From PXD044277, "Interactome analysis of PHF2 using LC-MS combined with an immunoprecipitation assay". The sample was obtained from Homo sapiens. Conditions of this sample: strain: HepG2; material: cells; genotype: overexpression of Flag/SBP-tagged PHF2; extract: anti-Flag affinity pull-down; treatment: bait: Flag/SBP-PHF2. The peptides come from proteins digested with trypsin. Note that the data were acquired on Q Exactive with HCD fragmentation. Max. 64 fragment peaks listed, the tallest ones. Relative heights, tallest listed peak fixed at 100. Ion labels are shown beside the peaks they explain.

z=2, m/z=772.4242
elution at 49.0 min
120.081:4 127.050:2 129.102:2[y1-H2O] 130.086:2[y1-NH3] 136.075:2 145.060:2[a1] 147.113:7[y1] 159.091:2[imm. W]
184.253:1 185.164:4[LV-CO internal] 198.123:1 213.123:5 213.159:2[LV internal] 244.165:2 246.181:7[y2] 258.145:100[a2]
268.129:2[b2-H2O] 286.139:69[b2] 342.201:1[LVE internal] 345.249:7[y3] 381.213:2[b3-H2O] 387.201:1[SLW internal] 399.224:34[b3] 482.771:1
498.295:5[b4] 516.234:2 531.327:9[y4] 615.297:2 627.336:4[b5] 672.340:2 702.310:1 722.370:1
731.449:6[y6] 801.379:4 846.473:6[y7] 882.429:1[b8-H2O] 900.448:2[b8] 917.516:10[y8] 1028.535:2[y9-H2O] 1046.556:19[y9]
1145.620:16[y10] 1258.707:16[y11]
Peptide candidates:
1. (cam)-DILVEADSLWVVK (confidence 0.40)
2. D(cam)ILVEADSLWVVK (confidence 0.30)
3. other (confidence 0.30)
Localization is not certain.